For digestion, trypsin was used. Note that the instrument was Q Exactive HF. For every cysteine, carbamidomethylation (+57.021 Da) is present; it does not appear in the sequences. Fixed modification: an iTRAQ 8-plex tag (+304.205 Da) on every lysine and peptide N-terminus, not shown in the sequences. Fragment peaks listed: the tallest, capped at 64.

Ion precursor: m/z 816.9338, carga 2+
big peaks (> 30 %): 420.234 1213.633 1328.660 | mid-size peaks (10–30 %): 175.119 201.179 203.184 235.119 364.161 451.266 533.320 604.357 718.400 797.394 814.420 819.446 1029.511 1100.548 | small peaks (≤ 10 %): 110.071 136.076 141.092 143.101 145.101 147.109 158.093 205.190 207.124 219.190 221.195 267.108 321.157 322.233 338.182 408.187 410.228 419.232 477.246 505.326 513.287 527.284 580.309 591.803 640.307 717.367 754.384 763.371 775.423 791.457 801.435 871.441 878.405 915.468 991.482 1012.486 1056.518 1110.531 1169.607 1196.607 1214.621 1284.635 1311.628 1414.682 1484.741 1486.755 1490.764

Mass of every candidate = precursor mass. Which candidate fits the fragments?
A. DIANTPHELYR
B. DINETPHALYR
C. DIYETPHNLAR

A

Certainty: 0.99
Ions assigned: 110.071 [H immonium] | 136.076 [Y immonium] | 158.093 [y1-NH3+] | 175.119 [y1+] | 207.124 [internal PH-CO] | 235.119 [internal PH] | 267.108 [internal HE] | 321.157 [y2-NH3+] | 338.182 [y2+] | 364.161 [internal PHE] | 420.234 [b1+] | 451.266 [y3+] | 477.246 [internal PHEL] | 505.326 [a2+] | 527.284 [b7++] | 533.320 [b2+] | 580.309 [y4+] | 591.803 [b8++] | 604.357 [b3+] | 640.307 [internal PHELY] | 717.367 [y5+] | 718.400 [b4+] | 791.457 [a5+] | 797.394 [y6-NH3+] | 801.435 [b5-H2O+] | 814.420 [y6+] | 819.446 [b5+] | 915.468 [y7+] | 1012.486 [y8-NH3+] | 1029.511 [y8+] | 1100.548 [y9+] | 1196.607 [y10-NH3+] | 1213.633 [y10+]